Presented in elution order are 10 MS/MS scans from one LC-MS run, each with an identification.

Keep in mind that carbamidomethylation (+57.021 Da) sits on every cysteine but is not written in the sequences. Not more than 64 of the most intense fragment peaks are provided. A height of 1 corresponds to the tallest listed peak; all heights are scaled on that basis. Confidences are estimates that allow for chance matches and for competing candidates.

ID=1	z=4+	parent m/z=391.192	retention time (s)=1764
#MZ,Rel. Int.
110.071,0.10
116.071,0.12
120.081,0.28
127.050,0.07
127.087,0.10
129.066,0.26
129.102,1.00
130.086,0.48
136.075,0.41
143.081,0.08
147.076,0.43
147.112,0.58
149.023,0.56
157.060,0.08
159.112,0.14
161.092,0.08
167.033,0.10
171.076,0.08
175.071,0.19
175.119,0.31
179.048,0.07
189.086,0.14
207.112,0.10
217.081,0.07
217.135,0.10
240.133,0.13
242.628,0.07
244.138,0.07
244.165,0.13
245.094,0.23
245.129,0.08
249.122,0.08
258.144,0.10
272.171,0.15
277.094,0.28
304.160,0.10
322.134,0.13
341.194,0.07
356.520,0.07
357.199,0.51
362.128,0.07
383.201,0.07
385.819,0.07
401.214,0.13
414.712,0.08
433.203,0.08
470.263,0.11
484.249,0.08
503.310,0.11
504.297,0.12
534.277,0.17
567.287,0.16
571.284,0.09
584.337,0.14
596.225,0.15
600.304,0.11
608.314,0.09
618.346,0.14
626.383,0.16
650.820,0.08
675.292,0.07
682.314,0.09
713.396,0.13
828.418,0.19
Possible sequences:
1) SSSTDQKDSRPPEK - 0.99
Molecular formula: C62H104N20O27
Monoisotopic mass: 1560.7380 Da
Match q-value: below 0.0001
Protein's organism: Macaca mulatta
Fragment matches: 129.102 [y1-H2O], 130.086 [y1-NH3], 147.076 [a2], 147.112 [y1], 157.060 [b2-H2O], 175.071 [b2], 258.144 [y2-H2O], 341.194 [SRP internal], 357.199 [y6 2+], 414.712 [y7 2+], 470.263 [y4], 534.277 [y9-NH3 2+], 600.304 [y10 2+], 650.820 [y11 2+], 713.396 [y6], 828.418 [y7]

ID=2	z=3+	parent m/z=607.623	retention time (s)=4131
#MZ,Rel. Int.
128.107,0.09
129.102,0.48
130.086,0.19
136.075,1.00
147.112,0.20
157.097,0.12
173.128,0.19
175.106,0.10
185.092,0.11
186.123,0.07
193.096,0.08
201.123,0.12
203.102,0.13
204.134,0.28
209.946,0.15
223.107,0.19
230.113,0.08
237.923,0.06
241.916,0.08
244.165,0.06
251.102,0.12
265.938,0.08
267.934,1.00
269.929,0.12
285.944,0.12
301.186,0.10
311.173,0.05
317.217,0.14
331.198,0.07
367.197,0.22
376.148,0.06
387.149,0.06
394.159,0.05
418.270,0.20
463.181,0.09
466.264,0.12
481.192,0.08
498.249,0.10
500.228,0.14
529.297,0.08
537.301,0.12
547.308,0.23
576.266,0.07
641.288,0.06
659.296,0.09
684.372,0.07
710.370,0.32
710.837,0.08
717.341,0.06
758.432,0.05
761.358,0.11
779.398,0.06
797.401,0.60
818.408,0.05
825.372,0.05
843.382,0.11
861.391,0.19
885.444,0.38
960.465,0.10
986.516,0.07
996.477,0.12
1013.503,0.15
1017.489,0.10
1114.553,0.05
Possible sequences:
1) TTKSPSDSGYSYETIGK - 0.99
Molecular formula: C78H121N19O31
Monoisotopic mass: 1819.8476 Da
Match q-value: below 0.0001
Fragment matches: 129.102 [y1-H2O], 130.086 [y1-NH3], 136.075 [immonium Y], 147.112 [y1], 157.097 [b3-H2O 2+], 175.106 [a2], 185.092 [b2-H2O], 186.123 [y2-H2O], 201.123 [y4-NH3 2+], 203.102 [b2], 204.134 [y2], 223.107 [YS-CO internal], 251.102 [YS internal], 317.217 [y3], 331.198 [b3], 376.148 [YET-H2O internal], 387.149 [SPSD internal], 394.159 [YET internal], 418.270 [y4], 481.192 [SYET internal], 498.249 [b5-NH3], 529.297 [y5-H2O], 547.308 [y5], 710.370 [y6], 717.341 [b7], 779.398 [y7-H2O], 797.401 [y7], 843.382 [b9-H2O], 861.391 [b9], 960.465 [y8], 1017.489 [y9]

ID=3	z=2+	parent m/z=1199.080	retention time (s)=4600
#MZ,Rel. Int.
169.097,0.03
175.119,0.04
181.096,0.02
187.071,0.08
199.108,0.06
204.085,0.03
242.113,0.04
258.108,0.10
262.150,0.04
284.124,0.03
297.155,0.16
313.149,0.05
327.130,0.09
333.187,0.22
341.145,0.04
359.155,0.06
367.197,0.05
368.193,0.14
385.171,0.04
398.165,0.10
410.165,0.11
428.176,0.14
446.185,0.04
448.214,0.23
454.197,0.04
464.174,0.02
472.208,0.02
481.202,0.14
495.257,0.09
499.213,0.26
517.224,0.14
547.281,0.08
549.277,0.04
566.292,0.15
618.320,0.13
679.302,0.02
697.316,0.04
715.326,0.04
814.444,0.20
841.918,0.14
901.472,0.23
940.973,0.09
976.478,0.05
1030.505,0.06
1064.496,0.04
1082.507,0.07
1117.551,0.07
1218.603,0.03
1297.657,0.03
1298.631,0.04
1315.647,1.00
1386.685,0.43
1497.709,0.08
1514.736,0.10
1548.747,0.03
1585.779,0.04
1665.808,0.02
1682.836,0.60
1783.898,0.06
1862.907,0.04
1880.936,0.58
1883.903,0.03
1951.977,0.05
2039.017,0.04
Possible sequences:
1) DAATSAPTPAQAPTSESPVAVDASR - 0.99
Molecular formula: C99H161N29O40
Monoisotopic mass: 2396.1456 Da
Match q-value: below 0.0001
Protein's organism: Macaca mulatta
Fragment matches: 169.097 [AP internal], 175.119 [y1], 181.096 [PT-H2O internal], 187.071 [b2], 199.108 [PT internal], 258.108 [b3], 262.150 [y2], 297.155 [PAQ internal], 333.187 [y3], 341.145 [b4-H2O], 359.155 [b4], 367.197 [APTP internal], 368.193 [PAQA internal], 428.176 [b5-H2O], 446.185 [b5], 448.214 [y4], 495.257 [PTPAQ internal], 499.213 [b6-H2O], 517.224 [b6], 547.281 [y5], 566.292 [PTPAQA internal], 618.320 [y6], 697.316 [b8-H2O], 715.326 [b8], 814.444 [y8], 841.918 [y17 2+], 901.472 [y9], 940.973 [y19 2+], 976.478 [y20 2+], 1030.505 [y10], 1064.496 [b12-H2O], 1082.507 [b12], 1117.551 [y11], 1218.603 [y12], 1298.631 [y13-NH3], 1315.647 [y13], 1386.685 [y14], 1497.709 [y15-NH3], 1514.736 [y15], 1585.779 [y16], 1665.808 [y17-NH3], 1682.836 [y17], 1783.898 [y18], 1862.907 [y19-H2O], 1880.936 [y19], 1951.977 [y20], 2039.017 [y21]

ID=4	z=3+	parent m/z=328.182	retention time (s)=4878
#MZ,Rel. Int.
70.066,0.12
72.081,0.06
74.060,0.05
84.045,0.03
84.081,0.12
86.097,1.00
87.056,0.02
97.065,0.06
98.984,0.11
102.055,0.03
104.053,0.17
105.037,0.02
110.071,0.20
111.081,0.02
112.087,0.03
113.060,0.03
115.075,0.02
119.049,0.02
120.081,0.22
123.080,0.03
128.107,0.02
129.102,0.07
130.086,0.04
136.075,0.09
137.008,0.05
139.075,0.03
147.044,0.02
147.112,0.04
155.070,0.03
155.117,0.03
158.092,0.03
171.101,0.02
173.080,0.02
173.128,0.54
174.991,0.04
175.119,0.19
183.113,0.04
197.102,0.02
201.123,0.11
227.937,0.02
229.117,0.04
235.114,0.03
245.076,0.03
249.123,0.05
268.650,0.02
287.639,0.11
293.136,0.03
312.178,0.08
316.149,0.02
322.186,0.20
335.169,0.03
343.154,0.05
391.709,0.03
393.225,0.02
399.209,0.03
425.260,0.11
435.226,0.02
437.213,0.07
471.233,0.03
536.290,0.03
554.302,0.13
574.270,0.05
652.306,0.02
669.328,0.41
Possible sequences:
1) LSLDELHR - 0.99
Molecular formula: C42H71N13O14
Monoisotopic mass: 981.5243 Da
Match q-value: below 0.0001
Fragment matches: 84.045 [immonium E-H2O], 86.097 [immonium L/I], 102.055 [immonium E], 110.071 [immonium H], 112.087 [immonium R-NH3], 158.092 [y1-NH3], 173.128 [a2], 175.119 [y1], 183.113 [b2-H2O], 201.123 [b2], 229.117 [LD internal], 245.076 [DE internal], 268.650 [y4-H2O 2+], 312.178 [y2], 316.149 [SLD internal], 335.169 [y5 2+], 391.709 [y6 2+], 425.260 [y3], 435.226 [y7 2+], 536.290 [y4-H2O], 554.302 [y4], 652.306 [y5-NH3], 669.328 [y5]

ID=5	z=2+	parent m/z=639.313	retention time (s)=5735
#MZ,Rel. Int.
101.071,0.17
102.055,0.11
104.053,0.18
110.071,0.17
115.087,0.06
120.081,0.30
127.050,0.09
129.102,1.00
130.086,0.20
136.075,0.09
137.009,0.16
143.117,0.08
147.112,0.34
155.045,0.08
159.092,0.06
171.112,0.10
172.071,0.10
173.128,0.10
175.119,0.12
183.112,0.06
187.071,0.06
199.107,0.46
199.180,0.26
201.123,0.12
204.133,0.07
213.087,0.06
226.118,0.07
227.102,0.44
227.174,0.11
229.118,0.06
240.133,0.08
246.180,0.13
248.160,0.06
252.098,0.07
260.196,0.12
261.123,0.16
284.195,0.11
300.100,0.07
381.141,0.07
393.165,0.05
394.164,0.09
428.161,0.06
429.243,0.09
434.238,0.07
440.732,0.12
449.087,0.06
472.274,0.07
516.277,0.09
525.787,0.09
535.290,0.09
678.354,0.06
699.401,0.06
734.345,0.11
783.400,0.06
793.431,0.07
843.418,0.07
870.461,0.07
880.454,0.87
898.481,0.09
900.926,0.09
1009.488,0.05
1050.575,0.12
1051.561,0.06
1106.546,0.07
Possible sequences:
1) GNPEPTFTWTK - 0.99
Molecular formula: C59H84N14O18
Monoisotopic mass: 1276.6088 Da
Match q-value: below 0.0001
Protein's organism: Macaca mulatta
Fragment matches: 102.055 [immonium E], 120.081 [immonium F], 129.102 [y1-H2O], 130.086 [y1-NH3], 147.112 [y1], 155.045 [b2-NH3], 159.092 [immonium W], 172.071 [b2], 248.160 [y2], 252.098 [b3-NH3], 381.141 [b4-NH3], 434.238 [y3], 440.732 [y7 2+], 535.290 [y4], 734.345 [PTFTWT internal], 783.400 [y6], 880.454 [y7], 1009.488 [y8], 1106.546 [y9]

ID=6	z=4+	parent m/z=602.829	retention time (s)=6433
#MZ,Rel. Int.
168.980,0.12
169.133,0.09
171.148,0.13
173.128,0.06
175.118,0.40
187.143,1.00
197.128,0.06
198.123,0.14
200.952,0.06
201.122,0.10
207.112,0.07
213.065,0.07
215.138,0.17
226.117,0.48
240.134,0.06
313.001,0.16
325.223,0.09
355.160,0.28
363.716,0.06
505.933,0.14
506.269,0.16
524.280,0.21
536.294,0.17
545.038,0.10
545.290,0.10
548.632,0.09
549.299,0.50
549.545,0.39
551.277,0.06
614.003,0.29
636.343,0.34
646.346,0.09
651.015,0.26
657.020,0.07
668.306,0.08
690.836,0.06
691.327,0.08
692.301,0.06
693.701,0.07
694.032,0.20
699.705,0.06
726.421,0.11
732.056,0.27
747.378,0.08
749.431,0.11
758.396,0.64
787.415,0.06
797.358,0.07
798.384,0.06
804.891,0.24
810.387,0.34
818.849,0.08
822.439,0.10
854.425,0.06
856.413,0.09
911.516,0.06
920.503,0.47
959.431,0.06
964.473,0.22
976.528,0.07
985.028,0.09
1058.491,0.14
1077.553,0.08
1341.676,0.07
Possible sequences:
1) TLPQEPVKPQKDEVLRYPDR - 0.90
Molecular formula: C107H174N30O33
Monoisotopic mass: 2407.2860 Da
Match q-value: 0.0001
Fragment matches: 175.118 [y1], 187.143 [a2], 197.128 [b2-H2O], 215.138 [b2], 325.223 [PVK internal], 355.160 [PQE internal], 505.933 [y12 3+], 506.269 [y12 3+ 13C], 524.280 [y8 2+], 548.632 [y13 3+], 551.277 [b5-H2O], 614.003 [y15 3+], 657.020 [y16 3+], 699.705 [y17 3+], 732.056 [y18 3+], 758.396 [y12 2+], 822.439 [y13 2+], 920.503 [y15 2+], 985.028 [y16 2+]

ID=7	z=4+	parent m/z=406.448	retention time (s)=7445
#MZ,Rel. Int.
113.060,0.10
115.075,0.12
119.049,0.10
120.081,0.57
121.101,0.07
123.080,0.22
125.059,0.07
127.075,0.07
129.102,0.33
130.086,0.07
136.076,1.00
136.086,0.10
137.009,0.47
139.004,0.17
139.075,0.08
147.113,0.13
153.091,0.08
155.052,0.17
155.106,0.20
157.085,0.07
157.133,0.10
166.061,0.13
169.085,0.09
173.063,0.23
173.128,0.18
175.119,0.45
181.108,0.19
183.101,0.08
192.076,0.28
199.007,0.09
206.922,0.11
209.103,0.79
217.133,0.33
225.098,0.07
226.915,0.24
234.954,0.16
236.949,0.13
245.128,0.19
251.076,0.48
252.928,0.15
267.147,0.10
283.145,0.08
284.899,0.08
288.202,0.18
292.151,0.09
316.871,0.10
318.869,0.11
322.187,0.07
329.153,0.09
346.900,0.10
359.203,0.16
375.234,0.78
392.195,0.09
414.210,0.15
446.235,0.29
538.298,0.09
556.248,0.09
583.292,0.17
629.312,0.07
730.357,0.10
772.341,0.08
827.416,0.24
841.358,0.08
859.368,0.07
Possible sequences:
1) AHPFSHSFSSYSIR - 0.90
Molecular formula: C74H103N21O21
Monoisotopic mass: 1621.7637 Da
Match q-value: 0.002
Fragment matches: 120.081 [immonium F], 136.076 [immonium Y], 175.119 [y1], 181.108 [a2], 209.103 [b2], 288.202 [y2], 375.234 [y3], 538.298 [y4], 556.248 [PFSHS internal]

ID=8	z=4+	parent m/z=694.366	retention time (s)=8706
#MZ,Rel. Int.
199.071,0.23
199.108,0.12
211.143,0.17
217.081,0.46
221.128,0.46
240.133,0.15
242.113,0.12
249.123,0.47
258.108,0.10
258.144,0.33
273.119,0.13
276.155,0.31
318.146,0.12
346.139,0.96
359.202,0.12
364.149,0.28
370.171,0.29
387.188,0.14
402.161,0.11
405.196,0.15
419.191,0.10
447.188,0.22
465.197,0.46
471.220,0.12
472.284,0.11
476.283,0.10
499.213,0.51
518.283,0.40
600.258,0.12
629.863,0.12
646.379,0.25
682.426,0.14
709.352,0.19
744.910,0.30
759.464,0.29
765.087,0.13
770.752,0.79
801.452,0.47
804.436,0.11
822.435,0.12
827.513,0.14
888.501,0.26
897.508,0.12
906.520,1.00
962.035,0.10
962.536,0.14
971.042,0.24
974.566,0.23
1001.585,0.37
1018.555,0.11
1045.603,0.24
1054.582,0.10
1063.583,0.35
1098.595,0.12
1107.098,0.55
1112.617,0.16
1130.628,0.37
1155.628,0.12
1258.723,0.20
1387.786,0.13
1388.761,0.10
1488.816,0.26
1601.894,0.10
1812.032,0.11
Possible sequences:
1) DTFTPSGQEPILTEKELELKLEEK - 0.99
Molecular formula: C123H200N28O44
Monoisotopic mass: 2773.4273 Da
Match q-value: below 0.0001
Fragment matches: 199.071 [b2-H2O], 199.108 [TP internal], 211.143 [PI internal], 217.081 [b2], 221.128 [TF-CO internal], 242.113 [PSG internal], 249.123 [TF internal], 258.108 [QE internal], 258.144 [y2-H2O], 273.119 [SGQ internal], 276.155 [y2], 346.139 [b3-H2O], 364.149 [b3], 370.171 [PSGQ internal], 387.188 [y3-H2O], 402.161 [SGQE internal], 405.196 [y3], 447.188 [b4-H2O], 465.197 [b4], 499.213 [PSGQE internal], 518.283 [y4], 629.863 [y10 2+], 646.379 [y5], 744.910 [y12 2+], 759.464 [y6], 770.752 [y20 3+], 801.452 [y13 2+], 804.436 [y21 3+], 888.501 [y7], 897.508 [y15-H2O 2+], 906.520 [y15 2+], 962.035 [y16-H2O 2+], 962.536 [y16-NH3 2+], 971.042 [y16 2+], 1001.585 [y8], 1054.582 [y18-H2O 2+], 1063.583 [y18 2+], 1098.595 [y19-NH3 2+], 1107.098 [y19 2+], 1112.617 [y9-H2O], 1130.628 [y9], 1155.628 [y20 2+], 1258.723 [y10], 1488.816 [y12], 1601.894 [y13], 1812.032 [y15]

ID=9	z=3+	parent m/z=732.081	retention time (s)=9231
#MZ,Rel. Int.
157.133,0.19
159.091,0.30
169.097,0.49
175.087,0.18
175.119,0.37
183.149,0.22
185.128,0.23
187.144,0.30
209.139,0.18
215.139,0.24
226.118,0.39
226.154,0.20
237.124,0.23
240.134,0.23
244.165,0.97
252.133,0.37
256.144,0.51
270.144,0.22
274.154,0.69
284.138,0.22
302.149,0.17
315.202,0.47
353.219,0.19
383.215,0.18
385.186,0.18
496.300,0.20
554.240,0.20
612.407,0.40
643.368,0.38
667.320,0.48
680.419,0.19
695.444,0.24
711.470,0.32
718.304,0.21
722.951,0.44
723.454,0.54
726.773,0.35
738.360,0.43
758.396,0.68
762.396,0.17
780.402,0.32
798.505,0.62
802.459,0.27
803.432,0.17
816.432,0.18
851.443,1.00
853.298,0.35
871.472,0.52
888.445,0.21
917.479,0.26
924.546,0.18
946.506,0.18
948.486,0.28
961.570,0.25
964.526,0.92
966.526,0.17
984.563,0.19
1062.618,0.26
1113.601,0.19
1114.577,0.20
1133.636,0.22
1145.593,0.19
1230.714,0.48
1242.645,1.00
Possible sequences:
1) IAPSHTMILPATYSVALLAPK - 0.99
Molecular formula: C102H168N24O27S
Monoisotopic mass: 2193.2231 Da
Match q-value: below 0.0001
Fragment matches: 157.133 [a2], 185.128 [b2], 226.154 [y2-H2O], 244.165 [y2], 252.133 [PAT-H2O internal], 270.144 [PAT internal], 315.202 [y3], 554.240 [PSHTM internal], 612.407 [y6], 667.320 [PSHTMI internal], 711.470 [y7], 738.360 [b7], 798.505 [y8], 851.443 [b8], 961.570 [y9], 964.526 [b9], 1062.618 [y10], 1230.714 [y12]

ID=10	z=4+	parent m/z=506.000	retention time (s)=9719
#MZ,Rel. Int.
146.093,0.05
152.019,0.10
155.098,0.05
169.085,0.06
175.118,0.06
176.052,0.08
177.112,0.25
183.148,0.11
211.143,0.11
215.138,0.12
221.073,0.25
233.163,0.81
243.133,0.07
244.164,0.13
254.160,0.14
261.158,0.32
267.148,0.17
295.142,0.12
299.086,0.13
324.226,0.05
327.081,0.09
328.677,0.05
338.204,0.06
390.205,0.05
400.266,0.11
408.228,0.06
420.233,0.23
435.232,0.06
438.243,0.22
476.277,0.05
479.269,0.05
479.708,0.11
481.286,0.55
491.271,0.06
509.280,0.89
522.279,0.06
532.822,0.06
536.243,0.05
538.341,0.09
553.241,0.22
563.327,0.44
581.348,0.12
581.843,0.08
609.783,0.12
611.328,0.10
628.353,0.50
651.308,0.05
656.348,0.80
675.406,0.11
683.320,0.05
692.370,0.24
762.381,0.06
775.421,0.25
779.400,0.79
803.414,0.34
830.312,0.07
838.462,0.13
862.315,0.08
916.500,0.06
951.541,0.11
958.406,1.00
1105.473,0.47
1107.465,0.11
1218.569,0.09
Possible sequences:
1) FLLENSVLKMEY[+79.9663]AEVR - 0.90
Molecular formula: C88H142N21O29PS
Monoisotopic mass: 2019.9741 Da
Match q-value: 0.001
Fragment matches: 175.118 [y1], 233.163 [a2], 261.158 [b2], 553.241 [y8 2+], 609.783 [y9 2+], 916.500 [b8], 1105.473 [y8], 1218.569 [y9]

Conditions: The study covers Macaca mulatta and Rattus norvegicus. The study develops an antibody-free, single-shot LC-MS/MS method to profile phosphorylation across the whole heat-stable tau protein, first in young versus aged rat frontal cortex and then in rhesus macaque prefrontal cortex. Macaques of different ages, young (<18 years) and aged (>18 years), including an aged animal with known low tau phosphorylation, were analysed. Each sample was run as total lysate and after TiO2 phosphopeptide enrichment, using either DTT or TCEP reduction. Proteolysis was carried out with trypsin. Acquisition was done on Q Exactive.